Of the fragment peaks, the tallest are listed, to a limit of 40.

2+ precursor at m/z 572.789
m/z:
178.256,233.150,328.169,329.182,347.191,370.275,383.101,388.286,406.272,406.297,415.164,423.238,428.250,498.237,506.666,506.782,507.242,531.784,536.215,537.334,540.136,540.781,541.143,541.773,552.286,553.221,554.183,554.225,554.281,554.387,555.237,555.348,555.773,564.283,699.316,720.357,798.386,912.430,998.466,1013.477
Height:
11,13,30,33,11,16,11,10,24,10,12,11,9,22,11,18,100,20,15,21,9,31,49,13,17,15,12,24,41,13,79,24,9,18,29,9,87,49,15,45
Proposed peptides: {"KFFEM(ox)VNTI": 0.99}
Modified residues: oxidation on M5
Molecular formula: C53H81N11O15S
Monoisotopic mass: 1143.5634 Da
Matched intensity: 44%
Cleavages seen: 6 of 8
From protein: Mitogen-activated protein kinase kinase kinase 5 (MAP3K5, Q99683)
Protein positions: 645-653
Protein's organism: Homo sapiens
Neutral mass: 1143.563 Da
Assignments: y2 at 233.150, y3-H2O at 329.182, y3 at 347.191, b3 at 423.238, y4-H2O at 428.250, b8-H2O++ at 498.237, b8++ at 507.242, b4 at 552.286, b5 at 699.316, b6 at 798.386, b7 at 912.430, y8-H2O at 998.466, b8 at 1013.477

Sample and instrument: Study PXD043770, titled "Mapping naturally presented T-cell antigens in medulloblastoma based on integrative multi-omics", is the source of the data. The specimen is from Homo sapiens. Digestion: none; peptides measured without protease treatment. Instrument: Orbitrap Fusion Lumos (fragmentation by CID).